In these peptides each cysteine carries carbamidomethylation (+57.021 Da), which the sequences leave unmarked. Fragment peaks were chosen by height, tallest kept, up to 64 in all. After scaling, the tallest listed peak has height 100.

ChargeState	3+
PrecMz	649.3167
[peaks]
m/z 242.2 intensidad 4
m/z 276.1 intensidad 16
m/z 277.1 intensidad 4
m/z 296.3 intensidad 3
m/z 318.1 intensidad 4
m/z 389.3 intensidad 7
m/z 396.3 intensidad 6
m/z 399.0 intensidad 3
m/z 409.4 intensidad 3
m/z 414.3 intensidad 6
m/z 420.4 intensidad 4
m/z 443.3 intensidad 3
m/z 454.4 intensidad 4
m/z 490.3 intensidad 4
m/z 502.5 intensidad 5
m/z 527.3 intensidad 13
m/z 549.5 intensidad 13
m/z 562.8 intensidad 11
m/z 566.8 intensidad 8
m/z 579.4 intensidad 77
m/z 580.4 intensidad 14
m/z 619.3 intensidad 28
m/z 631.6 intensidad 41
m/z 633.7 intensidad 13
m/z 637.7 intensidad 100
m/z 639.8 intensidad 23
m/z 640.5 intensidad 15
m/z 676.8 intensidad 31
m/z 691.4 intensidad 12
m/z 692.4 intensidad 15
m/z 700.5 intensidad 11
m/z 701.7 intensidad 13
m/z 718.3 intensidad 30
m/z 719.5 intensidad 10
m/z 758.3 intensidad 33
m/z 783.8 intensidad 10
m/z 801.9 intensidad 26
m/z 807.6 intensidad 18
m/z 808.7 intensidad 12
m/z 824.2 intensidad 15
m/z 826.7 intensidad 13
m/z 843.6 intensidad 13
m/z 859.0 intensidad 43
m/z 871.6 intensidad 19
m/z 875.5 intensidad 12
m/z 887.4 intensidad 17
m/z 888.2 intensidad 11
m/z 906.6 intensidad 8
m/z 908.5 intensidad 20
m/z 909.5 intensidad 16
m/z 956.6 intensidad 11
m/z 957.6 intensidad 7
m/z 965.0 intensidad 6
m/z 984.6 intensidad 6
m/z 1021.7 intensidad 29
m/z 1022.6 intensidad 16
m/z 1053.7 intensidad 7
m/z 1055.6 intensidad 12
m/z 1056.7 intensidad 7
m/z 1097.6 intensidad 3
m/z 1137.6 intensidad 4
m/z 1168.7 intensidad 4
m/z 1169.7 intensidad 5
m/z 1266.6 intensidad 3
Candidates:
1. QTNSYDLAFDELEK[Label:13C(6)15N(2)]EK[Label:13C(6)15N(2)] (almost certain, 99%)
Bonds covered: 11 of 15 | Protein match: Uncharacterized protein SAV0385 (SAV0385, P60854) | Location: 61-76 | Stretches of unproven order: Q1-T2, E11-L12, K14-K16
Peaks accounted for:
y14^2+	859.0
y12^2+	758.3
y11^2+	676.8
y10^2+	619.3
y13^2+	801.9
b15-H2O^2+	887.4
y4	549.5
y8^2+	527.3
b11-H2O^2+	633.7
y9^2+	562.8
y7	906.6
y8	1053.7
y6^2+	396.3
b4-NH3	414.3
y3	420.4

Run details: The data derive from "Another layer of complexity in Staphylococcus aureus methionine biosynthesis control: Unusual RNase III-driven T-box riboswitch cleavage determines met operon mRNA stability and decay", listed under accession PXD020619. Sample organism: Staphylococcus aureus subsp. aureus str. Newman. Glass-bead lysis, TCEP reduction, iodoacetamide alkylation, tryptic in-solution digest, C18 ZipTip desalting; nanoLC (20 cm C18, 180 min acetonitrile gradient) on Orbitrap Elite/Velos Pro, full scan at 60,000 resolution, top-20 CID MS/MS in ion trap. The sample: strain: Newman; material: cells; medium: chemically defined medium without methionine; treatment: methionine addition after methionine deprivation; dose: 10 mM methionine. Proteins were proteolysed with trypsin. Fragment masses are of low resolution, good to about 0.5 m/z.